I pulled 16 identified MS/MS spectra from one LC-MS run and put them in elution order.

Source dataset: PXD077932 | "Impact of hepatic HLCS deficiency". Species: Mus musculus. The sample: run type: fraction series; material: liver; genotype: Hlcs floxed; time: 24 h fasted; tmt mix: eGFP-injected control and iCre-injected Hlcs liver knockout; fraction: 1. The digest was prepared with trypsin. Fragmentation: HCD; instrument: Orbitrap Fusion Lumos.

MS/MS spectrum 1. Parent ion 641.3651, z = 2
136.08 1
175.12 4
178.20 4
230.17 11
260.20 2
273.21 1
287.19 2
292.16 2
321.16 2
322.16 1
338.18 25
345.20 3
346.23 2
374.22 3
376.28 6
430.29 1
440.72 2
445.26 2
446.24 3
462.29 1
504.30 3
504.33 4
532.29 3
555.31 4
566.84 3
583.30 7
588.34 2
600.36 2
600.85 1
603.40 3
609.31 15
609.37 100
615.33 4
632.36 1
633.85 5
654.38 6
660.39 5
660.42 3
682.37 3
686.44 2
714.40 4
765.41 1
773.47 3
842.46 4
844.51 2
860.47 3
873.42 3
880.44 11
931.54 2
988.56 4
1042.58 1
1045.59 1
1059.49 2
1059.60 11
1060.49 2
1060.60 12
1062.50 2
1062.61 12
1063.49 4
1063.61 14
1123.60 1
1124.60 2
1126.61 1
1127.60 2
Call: [+229.1629]-GSASM[+15.9949]VQK[+229.1629]
Reliability: 0.90
Explained intensity: 46%; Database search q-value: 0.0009; Source protein: CXXC motif containing zinc binding protein (Czib, Q8BHG2); Location: 59-66; Order not shown by the fragments: none
Fragment assignments:
609.37 → prec-CH4SO++
230.17 → cleaved tag
376.28 → y1
842.46 → b7-CH4SO
615.33 → b5-CH4SO
504.33 → y2
714.40 → b6-CH4SO
773.47 → y5-CH4SO
374.22 → b2
603.40 → y3
504.30 → a4
532.29 → b4
446.24 → y6-NH3++
445.26 → b3
346.23 → a2
844.51 → y6-CH4SO
686.44 → y4-CH4SO
931.54 → y7-CH4SO
287.19 → b1
632.36 → prec-H2O++

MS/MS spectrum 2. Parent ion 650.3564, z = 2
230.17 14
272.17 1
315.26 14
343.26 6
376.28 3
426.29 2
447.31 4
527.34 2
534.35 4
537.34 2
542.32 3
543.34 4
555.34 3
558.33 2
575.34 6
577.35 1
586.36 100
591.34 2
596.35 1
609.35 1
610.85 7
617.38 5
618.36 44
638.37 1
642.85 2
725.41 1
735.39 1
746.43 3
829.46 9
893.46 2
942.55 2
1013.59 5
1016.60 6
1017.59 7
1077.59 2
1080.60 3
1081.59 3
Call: [+229.1629]-IM[+15.9949]EM[+15.9949]SAK[+229.1629]
Reliability: 0.90
Explained intensity: 38%; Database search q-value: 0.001; Source protein: 4-trimethylaminobutyraldehyde dehydrogenase (Aldh9a1, Q9JLJ2); Location: 240-246; Order not shown by the fragments: M2-M4
Fragment assignments:
618.36 → prec-CH4SO++
315.26 → a1
230.17 → cleaved tag
343.26 → b1
617.38 → y4-CH4SO
447.31 → y2
534.35 → y3
376.28 → y1
555.34 → b3-CH4SO
746.43 → y5-CH4SO
591.34 → a3
893.46 → y6-CH4SO
426.29 → b2-CH4SO

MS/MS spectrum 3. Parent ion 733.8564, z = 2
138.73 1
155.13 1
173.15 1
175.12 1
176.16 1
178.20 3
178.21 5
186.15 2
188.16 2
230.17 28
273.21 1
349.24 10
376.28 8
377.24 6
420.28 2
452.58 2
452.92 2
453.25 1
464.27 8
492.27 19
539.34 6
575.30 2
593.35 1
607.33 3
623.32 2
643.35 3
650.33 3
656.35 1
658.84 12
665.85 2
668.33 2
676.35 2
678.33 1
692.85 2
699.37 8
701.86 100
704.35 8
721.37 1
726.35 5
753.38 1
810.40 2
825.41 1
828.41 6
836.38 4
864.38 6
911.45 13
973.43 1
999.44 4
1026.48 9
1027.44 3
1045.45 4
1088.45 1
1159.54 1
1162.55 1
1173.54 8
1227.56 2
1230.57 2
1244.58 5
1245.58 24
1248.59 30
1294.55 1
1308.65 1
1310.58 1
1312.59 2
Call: [+229.1629]-FDM[+15.9949]EC[+57.0215]YK[+229.1629]
Reliability: 0.99
Explained intensity: 60%; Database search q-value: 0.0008; Source protein: Cytochrome P450 3A11 (Cyp3a11, Q64459); Location: 60-66; Order not shown by the fragments: none
Fragment assignments:
701.86 → prec-CH4SO++
230.17 → cleaved tag
492.27 → b2
911.45 → y5-CH4SO
349.24 → a1
1026.48 → y6-CH4SO
464.27 → a2
376.28 → y1
699.37 → y3
704.35 → b4-CH4SO
828.41 → y4
377.24 → b1
539.34 → y2
864.38 → b5-CH4SO
1027.44 → b6-CH4SO
575.30 → b3-CH4SO
810.40 → y4-H2O

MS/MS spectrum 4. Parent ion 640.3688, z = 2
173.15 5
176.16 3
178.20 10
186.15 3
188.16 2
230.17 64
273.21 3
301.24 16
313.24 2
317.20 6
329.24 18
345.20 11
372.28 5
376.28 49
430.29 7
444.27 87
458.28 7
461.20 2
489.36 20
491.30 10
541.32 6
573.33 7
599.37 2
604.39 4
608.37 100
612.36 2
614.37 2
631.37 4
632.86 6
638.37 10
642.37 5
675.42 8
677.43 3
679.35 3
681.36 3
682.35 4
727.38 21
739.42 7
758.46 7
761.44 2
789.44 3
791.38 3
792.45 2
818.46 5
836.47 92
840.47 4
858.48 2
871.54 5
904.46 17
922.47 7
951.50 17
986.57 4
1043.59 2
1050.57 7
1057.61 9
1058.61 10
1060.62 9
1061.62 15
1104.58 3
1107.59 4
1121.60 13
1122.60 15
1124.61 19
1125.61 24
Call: [+229.1629]-VDPTFDK[+229.1629]
Reliability: 0.99
Explained intensity: 50%; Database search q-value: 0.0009; Source protein: Mitochondrial import inner membrane translocase subunit TIM44 (Timm44, O35857); Location: 306-312; Order not shown by the fragments: none
Fragment assignments:
836.47 → y5
444.27 → b2
230.17 → cleaved tag
376.28 → y1
329.24 → b1
904.46 → b6
951.50 → y6
301.24 → a1
491.30 → y2
638.37 → y3
739.42 → y4
541.32 → b3
818.46 → y5-H2O
642.37 → b4
631.37 → prec-H2O++
789.44 → b5
461.20 → internal-DPTF
761.44 → a5
614.37 → a4

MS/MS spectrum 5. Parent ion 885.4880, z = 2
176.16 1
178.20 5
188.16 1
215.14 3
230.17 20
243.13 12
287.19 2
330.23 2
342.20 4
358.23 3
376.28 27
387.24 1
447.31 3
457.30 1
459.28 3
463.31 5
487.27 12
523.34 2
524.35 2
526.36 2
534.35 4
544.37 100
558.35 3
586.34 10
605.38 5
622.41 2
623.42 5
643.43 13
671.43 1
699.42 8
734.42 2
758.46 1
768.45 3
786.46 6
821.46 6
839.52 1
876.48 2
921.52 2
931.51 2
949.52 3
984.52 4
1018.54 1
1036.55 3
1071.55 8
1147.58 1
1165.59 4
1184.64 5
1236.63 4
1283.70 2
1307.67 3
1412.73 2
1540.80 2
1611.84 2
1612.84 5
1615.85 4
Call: [+229.1629]-GAEVLSYSEAASK[+229.1629]
Reliability: 0.99
Explained intensity: 50%; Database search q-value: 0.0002; Source protein: Metalloreductase STEAP4 (Steap4, Q923B6); Location: 61-73; Order not shown by the fragments: none
Fragment assignments:
376.28 → y1
230.17 → cleaved tag
487.27 → b3
586.34 → b4
1071.55 → y8
699.42 → b5
786.46 → b6
821.46 → y6
1184.64 → y9
463.31 → y2
605.38 → y4
1165.59 → b9
1236.63 → b10
984.52 → y7
342.20 → internal-EVL
534.35 → y3
459.28 → a3
1307.67 → b11
1036.55 → b8
949.52 → b7
768.45 → b6-H2O
358.23 → b2
558.35 → a4
1283.70 → y10
931.51 → b7-H2O
734.42 → y5
330.23 → a2
287.19 → b1
876.48 → prec-H2O++
921.52 → a7
671.43 → a5
1018.54 → b8-H2O
758.46 → a6
1147.58 → b9-H2O

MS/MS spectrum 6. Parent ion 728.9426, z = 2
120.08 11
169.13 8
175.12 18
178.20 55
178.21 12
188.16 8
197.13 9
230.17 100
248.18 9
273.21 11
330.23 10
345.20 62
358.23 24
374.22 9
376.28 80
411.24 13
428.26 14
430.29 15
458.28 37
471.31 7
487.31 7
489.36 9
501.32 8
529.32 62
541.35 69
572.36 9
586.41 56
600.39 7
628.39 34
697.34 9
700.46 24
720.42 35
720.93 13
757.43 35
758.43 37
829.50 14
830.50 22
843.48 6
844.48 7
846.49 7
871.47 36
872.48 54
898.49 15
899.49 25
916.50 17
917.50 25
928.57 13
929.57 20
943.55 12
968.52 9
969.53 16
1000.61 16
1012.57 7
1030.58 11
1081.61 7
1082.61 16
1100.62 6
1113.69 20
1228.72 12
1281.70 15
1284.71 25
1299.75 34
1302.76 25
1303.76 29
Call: [+229.1629]-DLAVENPIK[+229.1629]
Reliability: 0.99
Explained intensity: 43%; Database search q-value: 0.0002; Source protein: Mitochondrial chaperone BCS1 (Bcs1l, Q9CZP5); Location: 292-300; Order not shown by the fragments: none
Fragment assignments:
230.17 → cleaved tag
376.28 → y1
529.32 → b3
345.20 → b1
586.41 → y3
458.28 → b2
871.47 → b6
757.43 → b5
628.39 → b4
700.46 → y4
430.29 → a2
829.50 → y5
928.57 → y6
968.52 → b7
489.36 → y2
501.32 → a3
1081.61 → b8
600.39 → a4
843.48 → a6

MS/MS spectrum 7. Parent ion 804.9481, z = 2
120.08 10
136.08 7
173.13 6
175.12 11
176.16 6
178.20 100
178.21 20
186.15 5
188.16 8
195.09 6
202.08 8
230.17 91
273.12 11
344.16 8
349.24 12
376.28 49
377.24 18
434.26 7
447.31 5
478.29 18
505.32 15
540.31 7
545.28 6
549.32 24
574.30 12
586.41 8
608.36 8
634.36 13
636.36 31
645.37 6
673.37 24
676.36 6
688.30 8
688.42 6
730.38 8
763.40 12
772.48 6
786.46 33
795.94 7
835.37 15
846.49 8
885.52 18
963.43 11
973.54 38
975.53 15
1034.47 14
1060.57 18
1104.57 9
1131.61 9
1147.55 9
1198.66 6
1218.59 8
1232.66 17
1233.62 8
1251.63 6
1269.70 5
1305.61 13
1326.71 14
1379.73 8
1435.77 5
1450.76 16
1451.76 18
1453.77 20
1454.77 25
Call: [+229.1629]-FTASPLEEEK[+229.1629]
Reliability: 0.99
Explained intensity: 44%; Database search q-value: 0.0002; Source protein: Biliverdin reductase A (Blvra, Q9CY64); Location: 151-160; Order not shown by the fragments: P5-L6
Fragment assignments:
230.17 → cleaved tag
376.28 → y1
973.54 → y6
636.36 → b4
549.32 → b3
377.24 → b1
1060.57 → y7
478.29 → b2
1232.66 → y9
505.32 → y2
975.53 → b7
634.36 → y3
349.24 → a1
763.40 → y4
120.08 → F immonium
1104.57 → b8
1131.61 → y8
608.36 → a4
1233.62 → b9
846.49 → b6
795.94 → prec-H2O++

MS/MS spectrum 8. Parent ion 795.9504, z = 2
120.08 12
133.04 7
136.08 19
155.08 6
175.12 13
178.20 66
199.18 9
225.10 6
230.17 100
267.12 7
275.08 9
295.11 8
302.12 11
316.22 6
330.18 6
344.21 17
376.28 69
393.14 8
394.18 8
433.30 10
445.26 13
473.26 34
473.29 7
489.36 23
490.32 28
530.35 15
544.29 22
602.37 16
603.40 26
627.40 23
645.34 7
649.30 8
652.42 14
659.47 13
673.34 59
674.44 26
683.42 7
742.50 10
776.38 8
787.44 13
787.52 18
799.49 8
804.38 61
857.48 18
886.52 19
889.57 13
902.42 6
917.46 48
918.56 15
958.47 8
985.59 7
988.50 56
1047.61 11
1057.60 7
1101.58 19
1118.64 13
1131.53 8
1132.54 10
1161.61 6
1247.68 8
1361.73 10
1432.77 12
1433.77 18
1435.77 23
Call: [+229.1629]-NEAEMLAINK[+229.1629]
Reliability: 0.99
Explained intensity: 58%; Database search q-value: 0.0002; Source protein: Pyrethroid hydrolase Ces2e (Ces2e, Q8BK48); Location: 296-305; Order not shown by the fragments: none
Fragment assignments:
230.17 → cleaved tag
376.28 → y1
804.38 → b5
673.34 → b4
988.50 → b7
917.46 → b6
473.26 → b2
490.32 → y2
603.40 → y3
674.44 → y4
544.29 → b3
1101.58 → b8
787.52 → y5
344.21 → b1
918.56 → y6
1118.64 → y8
445.26 → a2
787.44 → prec-NH3++
1047.61 → y7
1247.68 → y9
776.38 → a5
645.34 → a4
473.29 → y2-NH3
316.22 → a1

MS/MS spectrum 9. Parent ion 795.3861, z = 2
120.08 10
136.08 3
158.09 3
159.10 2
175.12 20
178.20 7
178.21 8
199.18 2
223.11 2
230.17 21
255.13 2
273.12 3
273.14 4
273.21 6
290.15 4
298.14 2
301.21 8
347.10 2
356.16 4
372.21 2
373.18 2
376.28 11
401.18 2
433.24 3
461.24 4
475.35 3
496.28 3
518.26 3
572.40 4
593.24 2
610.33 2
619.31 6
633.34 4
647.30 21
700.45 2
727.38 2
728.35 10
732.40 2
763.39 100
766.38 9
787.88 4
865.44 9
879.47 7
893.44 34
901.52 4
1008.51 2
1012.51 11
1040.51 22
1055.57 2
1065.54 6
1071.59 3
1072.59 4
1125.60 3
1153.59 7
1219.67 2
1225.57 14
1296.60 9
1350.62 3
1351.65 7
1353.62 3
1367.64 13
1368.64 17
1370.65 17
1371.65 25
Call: [+229.1629]-AC[+57.0215]GEFVFLM[+15.9949]DR
Reliability: 0.99
Explained intensity: 64%; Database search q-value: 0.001; Source protein: von Willebrand factor A domain-containing protein 5A (Vwa5a, Q99KC8); Location: 278-288; Order not shown by the fragments: F5-V6
Fragment assignments:
763.39 → prec-CH4SO++
893.44 → b6
1040.51 → b7
230.17 → cleaved tag
647.30 → b4
175.12 → y1
1225.57 → y10-CH4SO
1012.51 → a7
120.08 → F immonium
865.44 → a6
301.21 → b1
879.47 → y7-CH4SO
1351.65 → b10-CH4SO
1153.59 → b8
1065.54 → y9-CH4SO
273.21 → a1
619.31 → a4
290.15 → y2
461.24 → b2
633.34 → y5-CH4SO
1125.60 → a8
158.09 → y1-NH3
273.12 → y2-NH3
518.26 → b3
433.24 → a2
1008.51 → y8-CH4SO
347.10 → internal-C[+57.0215]GE
732.40 → y6-CH4SO
373.18 → y3-CH4SO

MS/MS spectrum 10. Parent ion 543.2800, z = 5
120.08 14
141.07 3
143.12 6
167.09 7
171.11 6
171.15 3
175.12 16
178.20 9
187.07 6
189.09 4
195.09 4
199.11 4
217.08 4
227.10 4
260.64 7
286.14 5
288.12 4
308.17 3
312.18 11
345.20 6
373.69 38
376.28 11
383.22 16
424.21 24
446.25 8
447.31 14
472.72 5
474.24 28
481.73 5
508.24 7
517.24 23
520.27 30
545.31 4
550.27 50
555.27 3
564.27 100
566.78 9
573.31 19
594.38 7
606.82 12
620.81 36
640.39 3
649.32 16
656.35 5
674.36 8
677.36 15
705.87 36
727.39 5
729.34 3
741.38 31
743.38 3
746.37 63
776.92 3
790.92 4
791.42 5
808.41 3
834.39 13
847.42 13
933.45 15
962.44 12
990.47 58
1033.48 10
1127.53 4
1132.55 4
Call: [+229.1629]-DEVTC[+57.0215]VGHIIGAVVADTPEHAHR
Reliability: 0.99
Explained intensity: 85%; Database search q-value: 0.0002; Source protein: Xanthine dehydrogenase/oxidase (Xdh, Q00519); Location: 661-683; Order not shown by the fragments: none
Fragment assignments:
564.27 → b8++
746.37 → y6
990.47 → b7
373.69 → y6++
620.81 → b9++
705.87 → b11++
741.38 → b12++
520.27 → y4
474.24 → b2
424.21 → y7++
517.24 → y9++
573.31 → b3
383.22 → y3
649.32 → y5
175.12 → y1
933.45 → b6
677.36 → b10++
834.39 → b5
847.42 → y7
962.44 → y8
312.18 → y2
1033.48 → y9
566.78 → y10++
674.36 → b4
446.25 → a2
167.09 → internal-GH-CO
260.64 → y4++
508.24 → y9-H2O++
345.20 → b1
143.12 → internal-IG-CO
171.11 → internal-IG
187.07 → internal-AD
472.72 → y8-H2O++
656.35 → b4-H2O
286.14 → internal-VAD
791.42 → b13++ 13C
481.73 → y8++
545.31 → a3
790.92 → b13++
227.10 → internal-PE
1127.53 → b8
199.11 → internal-TP
217.08 → internal-DT
1132.55 → y10
288.12 → internal-ADT
195.09 → internal-GH
189.09 → internal-DT-CO
729.34 → y6-NH3
555.27 → b8-H2O++
308.17 → internal-GHI

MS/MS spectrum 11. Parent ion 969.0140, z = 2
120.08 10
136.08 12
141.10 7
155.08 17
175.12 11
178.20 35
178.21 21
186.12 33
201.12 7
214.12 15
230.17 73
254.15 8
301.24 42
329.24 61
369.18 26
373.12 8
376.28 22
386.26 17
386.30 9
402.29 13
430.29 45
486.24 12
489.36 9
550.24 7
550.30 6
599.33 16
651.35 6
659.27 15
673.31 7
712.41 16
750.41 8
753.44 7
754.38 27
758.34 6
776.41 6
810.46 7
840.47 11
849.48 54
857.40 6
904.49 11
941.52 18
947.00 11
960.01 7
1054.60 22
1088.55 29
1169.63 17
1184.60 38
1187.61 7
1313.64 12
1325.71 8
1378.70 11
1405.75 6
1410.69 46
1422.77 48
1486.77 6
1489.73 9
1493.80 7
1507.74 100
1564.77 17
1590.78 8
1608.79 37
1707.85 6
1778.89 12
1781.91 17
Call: [+229.1629]-VTPPEGYDVVTVFRE
Reliability: 0.99
Explained intensity: 56%; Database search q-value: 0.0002; Source protein: PDZ and LIM domain protein 1 (Pdlim1, O70400); Location: 313-327; Order not shown by the fragments: Y7-D8, V12-E15
Fragment assignments:
1507.74 → y13
230.17 → cleaved tag
329.24 → b1
849.48 → y7
1410.69 → y12
430.29 → b2
301.24 → a1
1184.60 → y10
1608.79 → y14
1088.55 → b8
754.38 → y13++
659.27 → internal-PPEGYD
402.29 → a2
136.08 → Y immonium
1313.64 → y11
120.08 → F immonium
1489.73 → y13-H2O
750.41 → y6
1590.78 → y14-H2O
1187.61 → b9
201.12 → internal-VT
753.44 → b5
960.01 → prec-H2O++
810.46 → b6
651.35 → y5
550.30 → y4

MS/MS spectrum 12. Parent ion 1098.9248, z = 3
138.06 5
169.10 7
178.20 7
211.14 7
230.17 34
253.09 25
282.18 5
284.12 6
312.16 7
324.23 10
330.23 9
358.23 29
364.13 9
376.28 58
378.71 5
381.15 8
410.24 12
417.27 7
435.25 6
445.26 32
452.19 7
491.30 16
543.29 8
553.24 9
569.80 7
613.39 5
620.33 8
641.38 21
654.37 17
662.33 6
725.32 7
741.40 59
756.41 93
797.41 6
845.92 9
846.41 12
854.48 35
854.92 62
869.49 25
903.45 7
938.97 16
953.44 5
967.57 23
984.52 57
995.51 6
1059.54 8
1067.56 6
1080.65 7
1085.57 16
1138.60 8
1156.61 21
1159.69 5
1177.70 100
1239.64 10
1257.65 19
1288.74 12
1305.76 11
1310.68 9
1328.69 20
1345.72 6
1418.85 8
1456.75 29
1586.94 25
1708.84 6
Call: [+229.1629]-QSPVDIDTATAQHDPALQPLLISYDK[+229.1629]
Reliability: 0.99
Explained intensity: 92%; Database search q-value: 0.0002; Order not shown by the fragments: P3-V4
Fragment assignments:
1177.70 → y8
756.41 → b5
854.92 → b14++
741.40 → y4
376.28 → y1
984.52 → b7
854.48 → y5
230.17 → cleaved tag
445.26 → b2
1456.75 → b12
358.23 → b1
253.09 → internal-HD
869.49 → b6
1586.94 → y12
967.57 → y6
1156.61 → b9
641.38 → b4
1328.69 → b11
1257.65 → b10
654.37 → y3
938.97 → b16++
1085.57 → b8
491.30 → y2
846.41 → b14-NH3++
1288.74 → y9-NH3
410.24 → internal-PALQ
1305.76 → y9
1239.64 → b10-H2O
324.23 → internal-PLL
1310.68 → b11-H2O
330.23 → a1
845.92 → b14-H2O++
381.15 → internal-QHD
1418.85 → y10
1059.54 → b18++
1138.60 → b9-H2O
452.19 → internal-AQHD
903.45 → b15++
211.14 → internal-PL
169.10 → internal-PA
312.16 → internal-PVD
417.27 → a2
1080.65 → y7
995.51 → b17++
284.12 → internal-DPA
797.41 → b13++
1067.56 → b8-H2O
1708.84 → b14
1159.69 → y8-H2O
282.18 → internal-PAL
613.39 → a4

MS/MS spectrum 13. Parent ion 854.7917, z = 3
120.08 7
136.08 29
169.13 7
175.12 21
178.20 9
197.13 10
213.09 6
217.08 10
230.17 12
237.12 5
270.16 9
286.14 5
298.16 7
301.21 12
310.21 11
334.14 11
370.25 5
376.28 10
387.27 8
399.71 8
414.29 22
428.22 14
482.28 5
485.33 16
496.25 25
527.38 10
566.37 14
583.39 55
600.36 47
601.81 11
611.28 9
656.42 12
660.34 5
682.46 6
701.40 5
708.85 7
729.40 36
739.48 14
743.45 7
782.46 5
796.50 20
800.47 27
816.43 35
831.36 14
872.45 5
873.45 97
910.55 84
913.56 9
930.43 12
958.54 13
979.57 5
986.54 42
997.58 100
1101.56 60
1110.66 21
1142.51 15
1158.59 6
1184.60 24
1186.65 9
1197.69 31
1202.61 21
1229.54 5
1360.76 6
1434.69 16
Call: [+229.1629]-ALADESGLDTYSLSGGGGVPVLVR
Reliability: 0.99
Explained intensity: 76%; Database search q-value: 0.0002; Source protein: Alpha-N-acetylglucosaminidase (Naglu, O88325); Location: 53-76; Order not shown by the fragments: P20-V21, L22-V23
Fragment assignments:
997.58 → y11
873.45 → b7
910.55 → y10
1101.56 → b9
583.39 → y5
600.36 → b4
986.54 → b8
729.40 → b5
816.43 → b6
1197.69 → y13
136.08 → Y immonium
1184.60 → b10-H2O
414.29 → b2
175.12 → y1
1110.66 → y12
1202.61 → b10
796.50 → y8
485.33 → b3
1434.69 → b12-H2O
566.37 → y5-NH3
739.48 → y7
958.54 → a8
230.17 → cleaved tag
301.21 → b1
310.21 → internal-PVL
217.08 → internal-ES
197.13 → internal-VP
387.27 → y3
169.13 → internal-VP-CO
682.46 → y6
1360.76 → y14
370.25 → y7++
701.40 → a5
286.14 → internal-GLD
979.57 → y11-H2O

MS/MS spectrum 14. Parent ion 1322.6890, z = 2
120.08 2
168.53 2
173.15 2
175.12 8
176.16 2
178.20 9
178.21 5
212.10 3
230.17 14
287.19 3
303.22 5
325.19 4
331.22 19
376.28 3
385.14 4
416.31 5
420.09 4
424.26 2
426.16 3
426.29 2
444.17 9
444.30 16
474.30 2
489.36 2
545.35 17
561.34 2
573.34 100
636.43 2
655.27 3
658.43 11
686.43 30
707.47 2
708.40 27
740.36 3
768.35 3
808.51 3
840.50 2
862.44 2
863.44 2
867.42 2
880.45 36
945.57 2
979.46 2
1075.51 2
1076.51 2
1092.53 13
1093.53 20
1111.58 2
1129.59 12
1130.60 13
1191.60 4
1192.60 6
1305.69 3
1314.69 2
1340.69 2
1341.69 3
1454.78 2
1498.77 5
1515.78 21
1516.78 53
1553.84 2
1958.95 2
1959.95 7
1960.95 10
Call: [+229.1629]-TLEIPGSSDPNIVPDGDFSSLVR
Reliability: 0.99
Explained intensity: 71%; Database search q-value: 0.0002; Source protein: Complement C4-B (C4b, P01029); Location: 953-975; Order not shown by the fragments: P5-G6, S7-D9, P10-N11, P14-D15, G16-D17, S20-V22
Fragment assignments:
573.34 → b3
880.45 → y8
686.43 → b4
708.40 → y6
1515.78 → y14
331.22 → b1
545.35 → a3
444.30 → b2
230.17 → cleaved tag
1130.60 → b9 13C
1092.53 → y10
1129.59 → b9
658.43 → a4
444.17 → internal-PGSSD
175.12 → y1
1192.60 → y11 13C
416.31 → a2
303.22 → a1
1191.60 → y11
385.14 → internal-PDGD
325.19 → internal-PNI
212.10 → internal-PN
1341.69 → b11 13C
1076.51 → y10-NH3 13C
840.50 → b6
1075.51 → y10-NH3
561.34 → y5
1958.95 → y19
426.29 → b2-H2O
1340.69 → b11
862.44 → y8-H2O
474.30 → y4
120.08 → F immonium
424.26 → internal-PNIV
1111.58 → b9-H2O

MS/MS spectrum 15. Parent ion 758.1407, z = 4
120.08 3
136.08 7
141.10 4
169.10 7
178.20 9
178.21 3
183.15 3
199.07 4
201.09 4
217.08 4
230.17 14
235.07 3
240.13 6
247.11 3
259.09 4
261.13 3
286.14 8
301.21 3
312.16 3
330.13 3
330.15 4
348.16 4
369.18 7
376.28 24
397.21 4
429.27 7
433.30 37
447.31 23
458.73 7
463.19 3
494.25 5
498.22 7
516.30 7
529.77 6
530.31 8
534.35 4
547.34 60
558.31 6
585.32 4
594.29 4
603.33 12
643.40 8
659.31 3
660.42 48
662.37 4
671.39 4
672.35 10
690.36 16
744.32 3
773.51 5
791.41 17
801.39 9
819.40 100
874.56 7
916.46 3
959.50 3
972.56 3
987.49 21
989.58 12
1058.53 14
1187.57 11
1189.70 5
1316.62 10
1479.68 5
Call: [+229.1629]-AQSSSEPAAEEYTLM[+15.9949]SIDTIINGK[+229.1629]
Reliability: 0.99
Explained intensity: 85%; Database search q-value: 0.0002; Source protein: Glutamate--cysteine ligase catalytic subunit (Gclc, P97494); Location: 504-527; Order not shown by the fragments: T13-M15, S16-I17
Fragment assignments:
819.40 → b6
547.34 → y3
660.42 → y4
433.30 → y2
376.28 → y1
987.49 → b8
791.41 → a6
690.36 → b5
230.17 → cleaved tag
1058.53 → b9
603.33 → b4
989.58 → y7
1187.57 → b10
1316.62 → b11
672.35 → b5-H2O
801.39 → b6-H2O
530.31 → y3-NH3
643.40 → y4-NH3
369.18 → internal-EPAA
429.27 → b2
136.08 → Y immonium
169.10 → internal-PA
874.56 → y6
498.22 → internal-PAAEE
516.30 → b3
240.13 → internal-PAA
773.51 → y5
1189.70 → y9
1479.68 → b12
201.09 → internal-AE
585.32 → b4-H2O
348.16 → internal-LM[+15.9949]S
330.15 → internal-LM[+15.9949]S-H2O
141.10 → internal-PA-CO
199.07 → internal-SE-H2O
662.37 → a5
259.09 → internal-EE
217.08 → internal-SE
916.46 → b7
463.19 → internal-M[+15.9949]SID
261.13 → internal-LM[+15.9949]
959.50 → a8
330.13 → internal-AEE
301.21 → b1
972.56 → y7-NH3
235.07 → internal-M[+15.9949]S

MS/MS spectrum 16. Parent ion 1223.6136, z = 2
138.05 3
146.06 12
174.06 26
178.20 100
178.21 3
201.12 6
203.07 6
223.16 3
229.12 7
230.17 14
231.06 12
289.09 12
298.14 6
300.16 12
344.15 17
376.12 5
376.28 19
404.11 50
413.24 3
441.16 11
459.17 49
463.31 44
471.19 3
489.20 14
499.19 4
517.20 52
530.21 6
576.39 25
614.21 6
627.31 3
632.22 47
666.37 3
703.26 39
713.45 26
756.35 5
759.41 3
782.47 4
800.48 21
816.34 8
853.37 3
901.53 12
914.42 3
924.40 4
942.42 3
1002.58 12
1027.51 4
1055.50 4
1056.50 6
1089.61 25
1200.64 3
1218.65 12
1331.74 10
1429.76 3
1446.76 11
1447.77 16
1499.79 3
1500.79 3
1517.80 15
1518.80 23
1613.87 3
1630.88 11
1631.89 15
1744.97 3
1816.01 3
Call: [+42.0106]-MDDLDALLADLESTTSHISK[+229.1629]
Reliability: 0.99
Explained intensity: 80%; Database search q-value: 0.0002; Source protein: Paxillin (Pxn, Q8VI36); Location: 1-20; Order not shown by the fragments: none
Fragment assignments:
517.20 → b4
404.11 → b3
459.17 → internal-DDLD
632.22 → b5
463.31 → y2
703.26 → b6
713.45 → y4
174.06 → b1
576.39 → y3
1089.61 → y8
1518.80 → y12 13C
800.48 → y5
376.28 → y1
344.15 → internal-DDL
1447.77 → y11 13C
1517.80 → y12
1631.89 → y13 13C
230.17 → cleaved tag
489.20 → a4
289.09 → b2
901.53 → y6
1218.65 → y9
231.06 → internal-DD
300.16 → internal-LDA
1002.58 → y7
146.06 → a1
1446.76 → y11
1630.88 → y13
1331.74 → y10
816.34 → b7
229.12 → internal-DL
203.07 → internal-DD-CO
614.21 → b5-H2O
201.12 → internal-IS
376.12 → a3
499.19 → b4-H2O
782.47 → y5-H2O
759.41 → y12++
1500.79 → y12-H2O 13C
666.37 → y10++
1613.87 → y13-NH3
413.24 → internal-LDAL
1200.64 → y9-H2O
1499.79 → y12-H2O